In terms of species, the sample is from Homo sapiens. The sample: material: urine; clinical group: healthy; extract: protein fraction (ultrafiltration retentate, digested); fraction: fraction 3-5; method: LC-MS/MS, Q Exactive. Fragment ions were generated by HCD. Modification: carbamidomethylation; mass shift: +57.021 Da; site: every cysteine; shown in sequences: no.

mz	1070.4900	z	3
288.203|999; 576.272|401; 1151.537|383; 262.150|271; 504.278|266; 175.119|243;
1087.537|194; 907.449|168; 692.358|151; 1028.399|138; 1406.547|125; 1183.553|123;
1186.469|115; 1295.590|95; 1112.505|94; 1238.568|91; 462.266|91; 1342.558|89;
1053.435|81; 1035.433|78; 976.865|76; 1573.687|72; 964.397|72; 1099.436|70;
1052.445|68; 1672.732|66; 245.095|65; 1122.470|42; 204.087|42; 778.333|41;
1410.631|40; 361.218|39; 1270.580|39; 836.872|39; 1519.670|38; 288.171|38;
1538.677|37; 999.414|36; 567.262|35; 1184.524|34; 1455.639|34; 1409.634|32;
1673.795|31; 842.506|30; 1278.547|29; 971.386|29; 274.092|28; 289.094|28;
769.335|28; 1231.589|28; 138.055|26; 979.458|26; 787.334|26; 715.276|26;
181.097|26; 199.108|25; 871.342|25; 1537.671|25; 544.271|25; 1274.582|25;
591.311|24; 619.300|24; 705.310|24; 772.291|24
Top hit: DSPTFGEHQLASSSEVQNGSPM(ox)SQTETVSR
Conf.: 0.90
Alternatives: none
PTMs: oxidation on M22; Formula: C130H205N39O54S; Bonds covered: 19 of 29; Neutral mass: 3208.448 Da; Residues the ladder does not order: D1-P3, T4-H8, S13-E15, P21-M22, S23-Q24
Explained peaks:
175.12,y1
181.10,internal PT-H2O
199.11,internal PT
245.10,internal PM(ox)
262.15,y2
361.22,y3
462.27,y4
544.27,y10-CH4SO^2
567.26,y10-H2O^2
576.27,y10^2
591.31,y5
692.36,y6
705.31,y13^2
769.34,y14^2
778.33,b15-H2O^2
787.33,b15^2
836.87,b16^2
871.34,b8
907.45,y8
999.41,b9
1087.54,y10-CH4SO
1112.51,b10
1151.54,y10
1183.55,b11
1231.59,y12-CH4SO
1238.57,y11
1270.58,b12
1278.55,y12-NH3
1295.59,y12
1409.63,y13
1410.63,y13 M+1
1455.64,y27^2
1519.67,y14-H2O
1537.67,y14
1538.68,y29-H2O^2
1573.69,b15
1672.73,b16